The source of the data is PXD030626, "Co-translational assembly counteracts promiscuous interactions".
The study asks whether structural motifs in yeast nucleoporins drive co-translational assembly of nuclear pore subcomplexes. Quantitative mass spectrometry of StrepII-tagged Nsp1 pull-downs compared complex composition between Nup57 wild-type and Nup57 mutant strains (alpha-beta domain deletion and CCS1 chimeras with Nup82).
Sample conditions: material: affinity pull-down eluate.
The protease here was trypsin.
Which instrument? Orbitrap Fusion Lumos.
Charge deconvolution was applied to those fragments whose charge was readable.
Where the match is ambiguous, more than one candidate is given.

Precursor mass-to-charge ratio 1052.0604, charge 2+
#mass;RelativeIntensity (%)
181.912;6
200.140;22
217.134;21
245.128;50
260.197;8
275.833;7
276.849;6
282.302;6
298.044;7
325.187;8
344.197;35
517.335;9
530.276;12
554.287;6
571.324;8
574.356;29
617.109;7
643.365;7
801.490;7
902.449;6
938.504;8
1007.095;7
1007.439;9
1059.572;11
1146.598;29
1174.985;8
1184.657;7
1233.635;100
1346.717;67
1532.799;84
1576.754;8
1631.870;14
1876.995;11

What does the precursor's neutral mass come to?
M = (m/z − 1.00728) × 2 = 2102.106 Da.

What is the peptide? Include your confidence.
NLPFVWLSSEENIGSGLLK
Confidence in the match: high

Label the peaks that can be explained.
200.140: a2
217.134: int. PF-CO
245.128: int. PF
260.197: y2
325.187: b3
344.197: int. PFV
517.335: y5
530.276: int. PFVW
571.324: b5
574.356: y6
643.365: int. PFVWL
801.490: y8
938.504: y17^2
1059.572: y10
1146.598: y11
1233.635: y12
1346.717: y13
1532.799: y14
1631.870: y15

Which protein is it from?
SWI/SNF chromatin-remodeling complex subunit SWI1 (SWI1, P09547), residues 1188 to 1206.

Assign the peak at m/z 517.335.
m/z 517.335: y5, the last 5 residues (SGLLK), charge 1+.

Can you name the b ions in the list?
b3 and b5.